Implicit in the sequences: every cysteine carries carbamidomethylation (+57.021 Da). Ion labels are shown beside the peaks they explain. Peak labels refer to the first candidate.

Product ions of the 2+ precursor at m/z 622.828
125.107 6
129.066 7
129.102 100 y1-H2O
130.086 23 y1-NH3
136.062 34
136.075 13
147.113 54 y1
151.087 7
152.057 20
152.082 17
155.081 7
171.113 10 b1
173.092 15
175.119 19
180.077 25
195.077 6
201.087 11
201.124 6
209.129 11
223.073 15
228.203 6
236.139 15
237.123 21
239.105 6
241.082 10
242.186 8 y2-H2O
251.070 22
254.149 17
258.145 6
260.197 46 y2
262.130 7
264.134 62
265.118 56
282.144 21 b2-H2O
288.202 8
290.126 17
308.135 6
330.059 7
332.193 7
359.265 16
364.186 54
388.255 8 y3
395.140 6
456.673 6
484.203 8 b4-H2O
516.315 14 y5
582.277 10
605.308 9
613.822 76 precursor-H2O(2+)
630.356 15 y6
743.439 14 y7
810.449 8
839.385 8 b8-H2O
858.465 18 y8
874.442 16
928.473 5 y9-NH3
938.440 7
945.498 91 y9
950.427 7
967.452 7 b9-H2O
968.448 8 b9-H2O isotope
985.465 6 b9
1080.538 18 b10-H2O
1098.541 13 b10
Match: [Acetyl]-KESDLNGAQIK (prob. 90%)
Matched intensity: 48%
Cleavages seen: 9 of 10
Taxon: Homo sapiens
Neutral mass: 1243.641 Da
Order not fixed by the main ion series: G7-A8

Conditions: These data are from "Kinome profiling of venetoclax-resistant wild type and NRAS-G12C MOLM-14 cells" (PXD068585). Species: Homo sapiens. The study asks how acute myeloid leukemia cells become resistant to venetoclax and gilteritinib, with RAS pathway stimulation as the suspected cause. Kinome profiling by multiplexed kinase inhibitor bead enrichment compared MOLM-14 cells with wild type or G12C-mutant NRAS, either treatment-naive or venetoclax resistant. The digesting enzyme was trypsin. MS instrument: Q Exactive HF | fragmentation: HCD.